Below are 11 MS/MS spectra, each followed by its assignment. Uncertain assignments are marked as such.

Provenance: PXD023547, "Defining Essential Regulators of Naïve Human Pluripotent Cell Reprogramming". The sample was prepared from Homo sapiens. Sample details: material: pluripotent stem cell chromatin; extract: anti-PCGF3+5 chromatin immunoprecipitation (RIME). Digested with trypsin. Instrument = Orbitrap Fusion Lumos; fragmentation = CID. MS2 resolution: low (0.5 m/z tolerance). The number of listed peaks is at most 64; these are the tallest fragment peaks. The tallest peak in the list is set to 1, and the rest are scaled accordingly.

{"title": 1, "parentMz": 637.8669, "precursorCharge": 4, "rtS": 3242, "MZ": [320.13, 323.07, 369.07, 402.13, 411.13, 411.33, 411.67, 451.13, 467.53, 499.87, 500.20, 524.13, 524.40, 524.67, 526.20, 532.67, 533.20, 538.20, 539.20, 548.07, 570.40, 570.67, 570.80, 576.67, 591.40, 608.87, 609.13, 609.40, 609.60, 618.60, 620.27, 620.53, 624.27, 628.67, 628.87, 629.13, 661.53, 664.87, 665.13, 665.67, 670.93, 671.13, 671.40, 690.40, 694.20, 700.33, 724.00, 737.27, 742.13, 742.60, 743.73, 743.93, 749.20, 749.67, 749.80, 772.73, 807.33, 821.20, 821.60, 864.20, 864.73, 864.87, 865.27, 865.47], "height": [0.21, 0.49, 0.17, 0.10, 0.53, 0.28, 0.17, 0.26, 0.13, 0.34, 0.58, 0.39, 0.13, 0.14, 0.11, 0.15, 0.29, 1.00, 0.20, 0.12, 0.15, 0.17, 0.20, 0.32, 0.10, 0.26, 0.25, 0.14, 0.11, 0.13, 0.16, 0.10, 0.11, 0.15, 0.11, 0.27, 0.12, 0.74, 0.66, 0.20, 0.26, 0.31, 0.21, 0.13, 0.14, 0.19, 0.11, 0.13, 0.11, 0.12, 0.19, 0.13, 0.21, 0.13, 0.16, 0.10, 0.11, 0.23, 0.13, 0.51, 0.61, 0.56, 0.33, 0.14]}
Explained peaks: 451.13 = y(1); 538.20 = y(2); 821.20 = y(5); 411.13 = y(5)^2; 526.20 = y(7)^2; 742.60 = y(8)^2; 624.27 = b(3); 737.27 = b(4); 749.20 = b(8)^2; 864.73 = b(10)^2; 524.13 = b(7)-H2O^2; 533.20 = b(7)^2 or y(9)^3; 539.20 = y(2) iso1
ID: [+304.2071]-N[+0.9840]GFIQSLK[+304.2071]DDPSVSK[+304.2071] (confidence 0.95)
Calculated mass: 2547.4366 Da
Precursor error: +0.7 ppm
From protein: Immunoglobulin G-binding protein A (spa, P38507)
Precursor neutral mass: 2547.438 Da
Stretches of unproven order: N1-F3, Q5-L7, P11-V13

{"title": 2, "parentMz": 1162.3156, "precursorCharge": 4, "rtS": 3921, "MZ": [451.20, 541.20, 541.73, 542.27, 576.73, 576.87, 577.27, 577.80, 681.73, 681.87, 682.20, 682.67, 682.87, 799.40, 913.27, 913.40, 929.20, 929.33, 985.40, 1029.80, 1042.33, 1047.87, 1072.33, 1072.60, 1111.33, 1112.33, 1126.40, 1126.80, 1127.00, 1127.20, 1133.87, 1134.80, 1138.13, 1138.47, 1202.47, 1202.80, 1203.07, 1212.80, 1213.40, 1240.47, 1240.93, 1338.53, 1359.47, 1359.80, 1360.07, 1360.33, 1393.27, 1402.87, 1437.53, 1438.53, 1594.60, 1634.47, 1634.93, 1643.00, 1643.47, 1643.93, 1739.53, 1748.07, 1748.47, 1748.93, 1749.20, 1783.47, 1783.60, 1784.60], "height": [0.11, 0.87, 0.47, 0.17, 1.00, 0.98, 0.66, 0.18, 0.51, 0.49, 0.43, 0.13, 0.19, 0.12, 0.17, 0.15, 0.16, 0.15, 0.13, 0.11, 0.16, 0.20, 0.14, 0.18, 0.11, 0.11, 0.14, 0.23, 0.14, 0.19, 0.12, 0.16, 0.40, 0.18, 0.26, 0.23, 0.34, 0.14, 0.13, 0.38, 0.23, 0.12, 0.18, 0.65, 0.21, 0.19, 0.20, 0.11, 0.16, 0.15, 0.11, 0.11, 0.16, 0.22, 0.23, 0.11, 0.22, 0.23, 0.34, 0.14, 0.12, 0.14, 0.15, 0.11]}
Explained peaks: 451.20 = y(1); 541.73 = y(4)^2; 576.87 = y(5)^2; 681.87 = y(7)^2; 1047.87 = y(13)^2; 1112.33 = y(14)^2; 799.40 = b(4); 913.27 = b(5); 1338.53 = b(10); 1212.80 = b(19)^2; 1643.00 = b(26)^2; 1748.07 = b(28)^2; 1783.60 = b(29)^2; 1134.80 = y(5)-H2O; 1138.13 = precursor-H3PO4^4
ID: [+304.2071]-YMAENPTAGVVQEEEEDNLEYDS[+79.9663]DGNPIAPTK[+304.2071]K[+304.2071] (confidence 0.80); alternatively something unlisted (confidence 0.20)
Precursor neutral mass: 4645.233 Da

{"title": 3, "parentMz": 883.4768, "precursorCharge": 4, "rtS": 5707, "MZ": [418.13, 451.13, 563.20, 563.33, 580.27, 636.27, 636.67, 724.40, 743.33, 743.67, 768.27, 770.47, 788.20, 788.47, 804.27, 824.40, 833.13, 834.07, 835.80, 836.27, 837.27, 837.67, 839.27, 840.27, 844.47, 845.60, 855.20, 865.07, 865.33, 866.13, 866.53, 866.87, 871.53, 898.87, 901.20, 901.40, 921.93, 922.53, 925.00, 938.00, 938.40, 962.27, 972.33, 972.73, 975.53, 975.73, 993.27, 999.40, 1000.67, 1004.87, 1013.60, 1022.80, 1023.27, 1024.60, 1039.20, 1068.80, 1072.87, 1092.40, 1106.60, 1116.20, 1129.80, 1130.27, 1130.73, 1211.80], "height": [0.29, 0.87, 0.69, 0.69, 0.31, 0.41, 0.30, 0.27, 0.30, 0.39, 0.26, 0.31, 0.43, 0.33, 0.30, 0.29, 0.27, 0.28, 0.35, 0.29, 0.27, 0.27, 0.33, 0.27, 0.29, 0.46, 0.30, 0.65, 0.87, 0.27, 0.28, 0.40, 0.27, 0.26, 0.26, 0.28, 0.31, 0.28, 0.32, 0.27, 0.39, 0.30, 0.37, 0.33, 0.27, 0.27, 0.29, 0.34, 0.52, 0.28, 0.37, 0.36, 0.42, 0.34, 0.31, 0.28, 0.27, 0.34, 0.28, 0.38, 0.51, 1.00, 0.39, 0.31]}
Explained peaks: 418.13 = y(3); 921.93 = y(11)^2; 972.33 = y(12)^2; 1023.27 = y(13)^2; 1072.87 = y(14)^2; 1130.27 = y(15)^2; 788.47 = b(4); 901.40 = b(5); 844.47 = b(12)^2
ID: [+304.2071]-IQEIIEQLDVTTSEYEK[+304.2071]EK[+114.0317]LNER via the M+1 peak (confidence 0.40); alternatively something unlisted (confidence 0.60)
Precursor neutral mass: 3529.878 Da (M+1 peak)

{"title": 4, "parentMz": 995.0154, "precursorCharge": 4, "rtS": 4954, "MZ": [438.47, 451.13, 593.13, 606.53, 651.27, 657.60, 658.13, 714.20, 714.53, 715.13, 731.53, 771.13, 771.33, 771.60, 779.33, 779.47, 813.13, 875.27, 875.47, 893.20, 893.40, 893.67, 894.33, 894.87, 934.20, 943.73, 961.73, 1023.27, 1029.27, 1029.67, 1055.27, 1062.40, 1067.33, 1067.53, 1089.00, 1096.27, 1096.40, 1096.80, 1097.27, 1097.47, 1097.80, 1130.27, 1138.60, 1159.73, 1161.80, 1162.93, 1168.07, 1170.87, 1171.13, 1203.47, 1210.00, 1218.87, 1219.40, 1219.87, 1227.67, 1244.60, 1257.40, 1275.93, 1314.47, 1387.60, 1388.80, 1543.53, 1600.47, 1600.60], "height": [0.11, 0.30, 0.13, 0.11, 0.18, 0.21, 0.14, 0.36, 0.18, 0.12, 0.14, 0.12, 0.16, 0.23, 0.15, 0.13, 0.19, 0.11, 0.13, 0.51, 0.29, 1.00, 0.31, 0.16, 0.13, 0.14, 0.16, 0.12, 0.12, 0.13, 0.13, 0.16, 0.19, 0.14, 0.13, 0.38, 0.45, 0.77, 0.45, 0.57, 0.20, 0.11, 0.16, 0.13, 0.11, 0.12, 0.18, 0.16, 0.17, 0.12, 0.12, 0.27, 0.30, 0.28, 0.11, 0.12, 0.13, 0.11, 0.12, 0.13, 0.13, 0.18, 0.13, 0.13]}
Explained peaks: 451.13 = y(1); 651.27 = y(3); 779.33 = y(4); 731.53 = y(16)^3; 1161.80 = y(17)^2; 1219.40 = y(18)^2; 1275.93 = y(19)^2; 875.27 = b(5); 1314.47 = b(8); 714.20 = b(9)^2; 1055.27 = b(15)^2; 1168.07 = b(17)-H2O^2; 813.13 = y(18)^3 or y(11)^2; 1096.27 = y(7) or y(16)^2
ID: [+304.2071]-EQQNAFYEILNMPNLNEEQRN[+0.9840]GFIQSLK[+304.2071] (confidence 0.70); alternatively something unlisted (confidence 0.30)
Precursor neutral mass: 3976.032 Da

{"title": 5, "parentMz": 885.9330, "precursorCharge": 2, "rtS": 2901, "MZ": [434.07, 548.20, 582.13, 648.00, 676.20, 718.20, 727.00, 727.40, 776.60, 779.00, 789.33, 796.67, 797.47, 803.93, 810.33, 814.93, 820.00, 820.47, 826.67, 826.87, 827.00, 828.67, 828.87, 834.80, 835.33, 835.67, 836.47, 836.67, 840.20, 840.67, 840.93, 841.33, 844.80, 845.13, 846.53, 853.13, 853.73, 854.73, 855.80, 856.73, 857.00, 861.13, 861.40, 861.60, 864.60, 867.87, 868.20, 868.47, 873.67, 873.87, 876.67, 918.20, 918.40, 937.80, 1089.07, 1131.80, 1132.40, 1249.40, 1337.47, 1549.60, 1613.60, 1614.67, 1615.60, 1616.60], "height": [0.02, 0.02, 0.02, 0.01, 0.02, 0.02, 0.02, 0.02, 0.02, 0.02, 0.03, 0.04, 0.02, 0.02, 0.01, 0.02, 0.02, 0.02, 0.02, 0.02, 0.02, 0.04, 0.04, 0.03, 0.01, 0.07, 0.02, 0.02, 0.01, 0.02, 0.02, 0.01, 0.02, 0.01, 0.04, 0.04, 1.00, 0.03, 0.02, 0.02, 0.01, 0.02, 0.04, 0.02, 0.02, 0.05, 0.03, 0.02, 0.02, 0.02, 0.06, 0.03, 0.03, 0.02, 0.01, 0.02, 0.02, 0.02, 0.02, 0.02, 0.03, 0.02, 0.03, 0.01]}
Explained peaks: nothing assigned
ID: unidentified
Precursor neutral mass: 1769.851 Da

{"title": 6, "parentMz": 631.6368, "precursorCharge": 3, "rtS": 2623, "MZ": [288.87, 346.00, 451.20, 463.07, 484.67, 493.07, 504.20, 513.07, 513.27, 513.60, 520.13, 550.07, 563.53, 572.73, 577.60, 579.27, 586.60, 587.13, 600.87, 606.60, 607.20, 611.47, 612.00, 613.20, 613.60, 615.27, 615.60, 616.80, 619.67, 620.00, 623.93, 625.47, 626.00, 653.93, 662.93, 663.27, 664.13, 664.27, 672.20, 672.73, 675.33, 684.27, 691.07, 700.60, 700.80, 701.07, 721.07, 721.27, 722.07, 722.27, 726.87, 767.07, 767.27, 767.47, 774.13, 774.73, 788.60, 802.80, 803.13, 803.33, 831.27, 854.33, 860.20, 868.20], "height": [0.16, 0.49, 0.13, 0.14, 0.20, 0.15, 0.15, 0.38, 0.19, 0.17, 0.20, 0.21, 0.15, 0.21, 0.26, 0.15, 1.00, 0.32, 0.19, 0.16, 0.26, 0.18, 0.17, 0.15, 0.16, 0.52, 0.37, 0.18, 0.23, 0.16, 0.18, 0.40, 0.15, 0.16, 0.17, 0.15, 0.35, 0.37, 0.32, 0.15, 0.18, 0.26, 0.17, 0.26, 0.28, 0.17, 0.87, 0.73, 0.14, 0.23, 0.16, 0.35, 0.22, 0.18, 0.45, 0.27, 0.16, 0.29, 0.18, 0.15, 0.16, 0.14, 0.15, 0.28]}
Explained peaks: 288.87 = y(3); 346.00 = y(4); 493.07 = y(5); 550.07 = y(6); 607.20 = y(7); 664.27 = y(8); 721.07 = y(9); 868.20 = y(10); 463.07 = y(11)^2; 520.13 = y(13)^2; 563.53 = y(14)^2; 767.07 = b(6); 854.33 = b(7); 513.07 = b(10)^2; 586.60 = b(11)^2; 615.27 = b(12)^2; 672.20 = b(14)^2; 774.13 = b(16)^2; 802.80 = b(17)^2; 831.27 = b(18)^2; 625.47 = precursor-H2O^3
ID: [+304.2071]-GGGSGFSGGGFGGGGFGGGR (confidence 0.99)
Calculated mass: 1891.8886 Da
Precursor error: -0.0 ppm
From protein: Keratin, type II cytoskeletal 2 epidermal (KRT2, P35908)
Precursor neutral mass: 1891.889 Da
Stretches of unproven order: G1-F6, G19-R20

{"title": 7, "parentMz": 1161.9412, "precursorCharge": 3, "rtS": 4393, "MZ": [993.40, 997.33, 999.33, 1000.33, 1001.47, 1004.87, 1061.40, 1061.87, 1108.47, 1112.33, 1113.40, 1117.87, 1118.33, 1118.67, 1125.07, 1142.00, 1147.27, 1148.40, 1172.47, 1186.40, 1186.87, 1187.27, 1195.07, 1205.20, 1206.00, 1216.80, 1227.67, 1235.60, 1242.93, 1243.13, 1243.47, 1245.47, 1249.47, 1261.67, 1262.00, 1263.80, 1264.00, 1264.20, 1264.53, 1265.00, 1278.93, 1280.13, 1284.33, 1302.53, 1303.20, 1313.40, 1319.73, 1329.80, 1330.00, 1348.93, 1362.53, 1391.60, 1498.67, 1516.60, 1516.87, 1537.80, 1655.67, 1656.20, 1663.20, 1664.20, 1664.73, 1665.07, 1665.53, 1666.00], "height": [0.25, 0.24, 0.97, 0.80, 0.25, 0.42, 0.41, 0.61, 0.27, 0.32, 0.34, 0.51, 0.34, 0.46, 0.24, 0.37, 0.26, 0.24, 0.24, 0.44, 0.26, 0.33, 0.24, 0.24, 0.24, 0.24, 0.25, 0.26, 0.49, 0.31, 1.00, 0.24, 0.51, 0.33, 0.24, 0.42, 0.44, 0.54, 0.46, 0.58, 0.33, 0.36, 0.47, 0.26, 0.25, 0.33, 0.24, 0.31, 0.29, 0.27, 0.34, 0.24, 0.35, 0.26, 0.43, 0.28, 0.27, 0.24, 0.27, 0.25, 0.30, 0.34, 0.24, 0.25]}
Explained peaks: 999.33 = y(8); 1112.33 = y(9); 1249.47 = y(10); 1362.53 = y(11); 993.40 = y(16)^2; 1516.87 = y(22)^2; 1498.67 = b(7); 1004.87 = b(11)^2; 1061.87 = b(12)^2; 1117.87 = b(13)^2; 1186.40 = b(14)^2; 1243.13 = b(15)^2; 1348.93 = b(17)^2; 1655.67 = b(22)^2
ID: [+304.2071]-FNK[+304.2071]EQQN[+0.9840]AFYEILHLPNLNEEQR (confidence 0.45); alternatively [+304.2071]-FNK[+304.2071]EQQ[+0.9840]NAFYEILHLPNLNEEQR (confidence 0.15); alternatively [+304.2071]-FNK[+304.2071]EQ[+0.9840]QNAFYEILHLPNLNEEQR (confidence 0.10); alternatively [+304.2071]-FN[+0.9840]K[+304.2071]EQQNAFYEILHLPNLNEEQR (confidence 0.05); alternatively something unlisted (confidence 0.25)
Localization is not certain.
Precursor neutral mass: 3482.802 Da

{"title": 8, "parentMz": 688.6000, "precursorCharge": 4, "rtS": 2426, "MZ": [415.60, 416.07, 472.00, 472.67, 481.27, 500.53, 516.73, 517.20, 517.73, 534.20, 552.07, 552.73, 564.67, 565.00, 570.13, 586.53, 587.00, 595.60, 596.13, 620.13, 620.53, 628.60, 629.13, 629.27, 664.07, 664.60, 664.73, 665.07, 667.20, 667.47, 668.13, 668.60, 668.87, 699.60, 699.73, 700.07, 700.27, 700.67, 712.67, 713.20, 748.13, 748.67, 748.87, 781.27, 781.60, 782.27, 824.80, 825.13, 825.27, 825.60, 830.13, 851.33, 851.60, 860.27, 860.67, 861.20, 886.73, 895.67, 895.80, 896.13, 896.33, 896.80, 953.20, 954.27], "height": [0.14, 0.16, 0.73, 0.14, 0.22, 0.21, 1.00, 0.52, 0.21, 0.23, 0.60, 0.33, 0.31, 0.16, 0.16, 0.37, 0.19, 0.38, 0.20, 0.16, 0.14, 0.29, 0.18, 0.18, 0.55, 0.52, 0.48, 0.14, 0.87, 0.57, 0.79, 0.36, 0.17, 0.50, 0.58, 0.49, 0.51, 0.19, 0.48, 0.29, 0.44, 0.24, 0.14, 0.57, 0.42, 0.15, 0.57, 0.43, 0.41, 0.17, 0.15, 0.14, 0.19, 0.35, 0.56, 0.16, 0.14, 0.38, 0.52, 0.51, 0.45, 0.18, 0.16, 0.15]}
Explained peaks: nothing assigned
ID: no confident match
Precursor neutral mass: 2750.371 Da

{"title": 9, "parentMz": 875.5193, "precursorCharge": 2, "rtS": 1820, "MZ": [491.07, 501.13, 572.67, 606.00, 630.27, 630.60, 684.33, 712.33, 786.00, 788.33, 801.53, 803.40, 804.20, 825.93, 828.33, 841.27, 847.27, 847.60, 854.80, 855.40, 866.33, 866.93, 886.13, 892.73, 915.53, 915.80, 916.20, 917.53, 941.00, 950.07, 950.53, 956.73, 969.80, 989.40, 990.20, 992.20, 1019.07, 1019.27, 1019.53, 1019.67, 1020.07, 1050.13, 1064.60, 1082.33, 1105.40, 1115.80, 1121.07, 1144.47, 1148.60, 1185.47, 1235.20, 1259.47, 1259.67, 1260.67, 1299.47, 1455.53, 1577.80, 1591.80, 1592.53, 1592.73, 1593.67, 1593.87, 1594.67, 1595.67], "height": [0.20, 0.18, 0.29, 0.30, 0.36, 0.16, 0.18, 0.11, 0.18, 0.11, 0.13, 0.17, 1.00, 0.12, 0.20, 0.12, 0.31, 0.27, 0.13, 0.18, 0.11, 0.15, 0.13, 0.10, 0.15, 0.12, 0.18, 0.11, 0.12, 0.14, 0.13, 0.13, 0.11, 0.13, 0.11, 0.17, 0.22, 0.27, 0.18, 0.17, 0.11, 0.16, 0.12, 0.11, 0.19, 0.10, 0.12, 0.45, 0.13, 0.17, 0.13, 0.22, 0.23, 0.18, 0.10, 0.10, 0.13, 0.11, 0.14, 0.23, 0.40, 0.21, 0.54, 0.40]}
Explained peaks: 712.33 = y(3); 1144.47 = y(4); 572.67 = y(4)^2; 1259.67 = y(5); 630.27 = y(5)^2; 491.07 = b(2); 606.00 = b(3); 1185.47 = b(5); 1299.47 = b(6); 866.33 = precursor-H2O^2; 1260.67 = y(5) iso1
ID: [+304.2071]-ADN[+0.9840]K[+304.2071]FNK[+304.2071] (confidence 0.55); alternatively something unlisted (confidence 0.45)
Precursor neutral mass: 1749.024 Da

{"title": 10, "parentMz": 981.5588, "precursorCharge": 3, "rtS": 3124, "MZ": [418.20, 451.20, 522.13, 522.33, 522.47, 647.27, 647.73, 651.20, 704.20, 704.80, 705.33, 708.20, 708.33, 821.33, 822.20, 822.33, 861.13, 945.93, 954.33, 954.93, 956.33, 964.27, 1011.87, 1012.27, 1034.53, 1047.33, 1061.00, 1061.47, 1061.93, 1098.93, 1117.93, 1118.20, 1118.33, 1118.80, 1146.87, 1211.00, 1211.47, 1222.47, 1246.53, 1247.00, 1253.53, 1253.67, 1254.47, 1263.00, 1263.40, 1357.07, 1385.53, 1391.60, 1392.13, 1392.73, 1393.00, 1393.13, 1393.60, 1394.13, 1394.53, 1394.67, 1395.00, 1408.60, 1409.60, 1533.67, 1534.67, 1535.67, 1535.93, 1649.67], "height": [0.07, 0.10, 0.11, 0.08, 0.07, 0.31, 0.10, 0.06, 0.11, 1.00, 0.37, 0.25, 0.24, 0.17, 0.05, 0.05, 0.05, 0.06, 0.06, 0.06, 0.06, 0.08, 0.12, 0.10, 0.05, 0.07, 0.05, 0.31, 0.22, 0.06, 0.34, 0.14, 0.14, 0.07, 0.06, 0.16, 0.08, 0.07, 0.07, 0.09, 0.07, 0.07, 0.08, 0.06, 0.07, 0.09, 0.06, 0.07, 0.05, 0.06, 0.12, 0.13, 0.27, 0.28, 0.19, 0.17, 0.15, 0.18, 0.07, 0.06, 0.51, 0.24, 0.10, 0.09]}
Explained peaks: 451.20 = y(1); 522.13 = y(2); 651.20 = y(3); 708.20 = y(4); 821.33 = y(5); 1034.53 = y(7); 1222.47 = y(9); 1534.67 = y(12); 1649.67 = y(13); 1098.93 = y(15)^2; 1263.40 = y(18)^2; 418.20 = b(1); 647.27 = b(6)^2; 1408.60 = b(7); 704.80 = b(7)^2; 861.13 = b(10)^2; 954.93 = b(12)^2; 1011.87 = b(13)^2; 1061.47 = b(14)^2; 1117.93 = b(15)^2; 1211.00 = b(17)^2; 1247.00 = b(18)^2; 1391.60 = b(7)-NH3; 945.93 = b(12)-H2O^2; 1254.47 = y(18)-NH3^2 or y(18)-H2O^2; 822.20 = y(5) iso1; 1409.60 = b(7) iso1; 1535.67 = y(12) iso1
ID: [+304.2071]-IQSLK[+304.2071]DDPSQSTNVLGEAK[+304.2071] (confidence 0.99)
Calculated mass: 2941.6542 Da
Precursor error: +0.1 ppm
From protein: Immunoglobulin G-binding protein A (spa, P38507)
Precursor neutral mass: 2941.655 Da
Stretches of unproven order: Q2-L4, K5-D6, P8-Q10, S11-T12

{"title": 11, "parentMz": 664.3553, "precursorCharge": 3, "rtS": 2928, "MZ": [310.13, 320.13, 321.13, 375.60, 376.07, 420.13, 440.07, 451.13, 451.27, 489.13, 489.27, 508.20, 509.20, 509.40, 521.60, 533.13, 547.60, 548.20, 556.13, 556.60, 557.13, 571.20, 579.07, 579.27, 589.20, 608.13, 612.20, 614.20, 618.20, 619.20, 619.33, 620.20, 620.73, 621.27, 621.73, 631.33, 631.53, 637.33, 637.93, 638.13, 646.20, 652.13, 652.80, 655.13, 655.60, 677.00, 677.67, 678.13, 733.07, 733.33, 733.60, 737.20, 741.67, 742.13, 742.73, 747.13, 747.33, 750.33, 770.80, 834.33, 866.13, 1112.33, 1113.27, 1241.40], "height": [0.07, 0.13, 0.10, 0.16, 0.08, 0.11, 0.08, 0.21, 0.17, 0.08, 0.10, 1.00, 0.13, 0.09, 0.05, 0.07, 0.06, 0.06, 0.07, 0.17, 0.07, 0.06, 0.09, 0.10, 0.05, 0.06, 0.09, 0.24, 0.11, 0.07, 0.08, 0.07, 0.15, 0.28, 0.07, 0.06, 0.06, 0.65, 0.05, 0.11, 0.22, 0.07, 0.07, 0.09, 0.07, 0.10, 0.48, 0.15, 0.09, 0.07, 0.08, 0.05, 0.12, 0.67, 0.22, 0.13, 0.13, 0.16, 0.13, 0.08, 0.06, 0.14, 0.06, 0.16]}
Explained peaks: 451.13 = y(1); 508.20 = y(2); 637.33 = y(3); 750.33 = y(4); 375.60 = y(4)^2; 521.60 = y(6)^2; 579.27 = y(7)^2; 376.07 = b(1); 489.27 = b(2); 618.20 = b(3); 747.13 = b(4); 834.33 = b(5); 1112.33 = b(7); 556.60 = b(7)^2; 1241.40 = b(8); 621.27 = b(8)^2; 677.67 = b(9)^2; 742.13 = b(10)^2; 770.80 = b(11)^2; 547.60 = b(7)-H2O^2; 612.20 = b(8)-H2O^2; 509.20 = y(2) iso1; 1113.27 = b(7) iso1
ID: [+304.2071]-ALEESN[+0.9840]YELEGK[+304.2071] (confidence 0.98)
Calculated mass: 1990.0392 Da
Precursor error: +2.4 ppm
From protein: Keratin, type I cytoskeletal 10 (KRT10, P13645)
Precursor neutral mass: 1990.044 Da
Stretches of unproven order: none